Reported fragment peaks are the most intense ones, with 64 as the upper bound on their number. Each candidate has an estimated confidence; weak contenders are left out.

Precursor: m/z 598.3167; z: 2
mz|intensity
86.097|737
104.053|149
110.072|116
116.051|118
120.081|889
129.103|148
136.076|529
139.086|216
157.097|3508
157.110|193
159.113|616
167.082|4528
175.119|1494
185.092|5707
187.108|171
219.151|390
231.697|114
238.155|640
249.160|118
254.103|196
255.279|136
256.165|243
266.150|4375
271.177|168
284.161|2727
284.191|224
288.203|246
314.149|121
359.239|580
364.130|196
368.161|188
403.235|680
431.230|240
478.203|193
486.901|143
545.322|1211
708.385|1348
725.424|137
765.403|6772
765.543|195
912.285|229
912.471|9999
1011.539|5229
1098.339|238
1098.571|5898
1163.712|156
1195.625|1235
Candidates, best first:
1. PSVFGYWAIR - 99%
Monoisotopic mass: 1194.6186 Da
Explained intensity: 93%
Backbone bonds with an ion: 9 of 9
Measured neutral mass: 1194.619 Da
Order not fixed by the main ion series: none
Matched peaks: 912.471 y7, 765.403 y6, 1098.571 y9, 185.092 b2, 1011.539 y8, 167.082 b2-H2O, 266.150 b3-H2O, 157.097 a2, 284.161 b3, 175.119 y1, 708.385 y5, 1195.625 p, 545.322 y4, 120.081 immonium F, 86.097 immonium L/I, 403.235 a4, 159.113 SV-CO internal, 359.239 y3, 136.076 immonium Y, 288.203 y2, 256.165 a3, 431.230 b4, 157.110 y1-H2O, 368.161 FGY internal, 187.108 SV internal, 271.177 y2-NH3

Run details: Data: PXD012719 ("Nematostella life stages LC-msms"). organism=Nematostella vectensis. The digesting enzyme was trypsin. Analysis was carried out on Q Exactive. These are deconvoluted peaks, so an ion of higher charge, the precursor included, can appear at its 1+ m/z.